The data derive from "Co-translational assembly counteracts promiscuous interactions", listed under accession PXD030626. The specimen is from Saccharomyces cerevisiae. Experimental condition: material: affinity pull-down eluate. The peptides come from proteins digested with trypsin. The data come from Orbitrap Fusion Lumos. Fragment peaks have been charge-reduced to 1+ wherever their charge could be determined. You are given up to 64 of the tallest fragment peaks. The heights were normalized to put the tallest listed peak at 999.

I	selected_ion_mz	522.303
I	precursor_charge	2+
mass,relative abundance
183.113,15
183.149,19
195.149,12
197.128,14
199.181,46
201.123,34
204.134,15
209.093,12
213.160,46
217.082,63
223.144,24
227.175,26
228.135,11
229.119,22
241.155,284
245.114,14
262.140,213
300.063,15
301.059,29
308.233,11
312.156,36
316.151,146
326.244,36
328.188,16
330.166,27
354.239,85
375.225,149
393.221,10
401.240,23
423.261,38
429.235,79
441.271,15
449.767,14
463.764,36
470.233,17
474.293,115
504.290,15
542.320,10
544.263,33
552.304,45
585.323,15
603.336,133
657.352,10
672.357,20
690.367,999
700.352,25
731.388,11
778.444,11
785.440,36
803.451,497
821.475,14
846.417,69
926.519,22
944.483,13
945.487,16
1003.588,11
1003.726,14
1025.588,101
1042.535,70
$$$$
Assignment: (fo)-VLLSEVIDK - likely
What each peak is: {"LS-18 internal": 183.113, "LL-28 internal": 199.181, "LS internal": 201.123, "a2": 213.160, "SE internal": 217.082, "b2-18": 223.144, "LL internal": 227.175, "EV internal": 229.119, "b2": 241.155, "y2-17": 245.114, "y2": 262.140, "LSE-18 internal": 312.156, "SEV internal": 316.151, "a3": 326.244, "VID internal": 328.188, "LSE internal": 330.166, "b3": 354.239, "y3": 375.225, "y7-18^2": 393.221, "b4-18": 423.261, "LSEV internal": 429.235, "b4": 441.271, "y8-18^2": 449.767, "y4": 474.293, "b5-18": 552.304, "y5-18": 585.323, "y5": 603.336, "y6-18": 672.357, "y6": 690.367, "y7-18": 785.440, "y7": 803.451}